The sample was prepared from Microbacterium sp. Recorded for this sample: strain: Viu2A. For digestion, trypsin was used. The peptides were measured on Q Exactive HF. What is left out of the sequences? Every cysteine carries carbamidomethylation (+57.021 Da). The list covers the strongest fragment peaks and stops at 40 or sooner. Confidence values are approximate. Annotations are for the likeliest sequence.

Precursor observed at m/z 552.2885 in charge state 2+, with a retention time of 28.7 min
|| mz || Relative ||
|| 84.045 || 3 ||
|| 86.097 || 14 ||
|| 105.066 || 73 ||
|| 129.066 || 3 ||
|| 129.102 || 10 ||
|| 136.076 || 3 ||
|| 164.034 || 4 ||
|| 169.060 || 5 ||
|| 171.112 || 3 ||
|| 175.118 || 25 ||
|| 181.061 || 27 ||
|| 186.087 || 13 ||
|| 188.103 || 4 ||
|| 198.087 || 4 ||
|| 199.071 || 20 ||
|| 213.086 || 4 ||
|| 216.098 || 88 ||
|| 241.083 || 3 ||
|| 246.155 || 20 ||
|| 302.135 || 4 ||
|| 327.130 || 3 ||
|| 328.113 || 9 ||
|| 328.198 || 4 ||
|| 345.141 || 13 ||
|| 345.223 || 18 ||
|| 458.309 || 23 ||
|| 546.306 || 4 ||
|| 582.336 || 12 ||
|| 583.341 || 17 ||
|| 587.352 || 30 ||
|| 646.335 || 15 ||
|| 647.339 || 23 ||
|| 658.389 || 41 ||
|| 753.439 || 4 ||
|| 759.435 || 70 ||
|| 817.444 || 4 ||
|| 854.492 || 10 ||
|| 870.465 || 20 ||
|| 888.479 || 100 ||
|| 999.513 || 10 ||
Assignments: y1 +R = 175.12; y2 +A = 246.16; y3 +V = 345.22; y4 +I = 458.31; y5 +E = 587.35; y6 +A = 658.39; y7 +T = 759.44; y8 +E = 888.48; b2 +SQ = 216.10; b3 +E = 345.14; y3-NH3 = 328.20; y8-H2O = 870.47; y9-NH3 = 999.51; b2-H2O = 198.09; b2-NH3 = 199.07; b3-H2O = 327.13; b3-NH3 = 328.11; a2 = 188.10; VA internal = 171.11; ETA internal = 302.14; imm(E-H2O) = 84.05; imm(L/I) = 86.10
Suggested sequence: SQETAEIVAR
Confidence in the match: 99%
Mods: none
Monoisotopic mass: 1102.5619 Da
Precursor error: +0.5 ppm
Matched intensity: 69%
Order not shown by the fragments: S1-Q2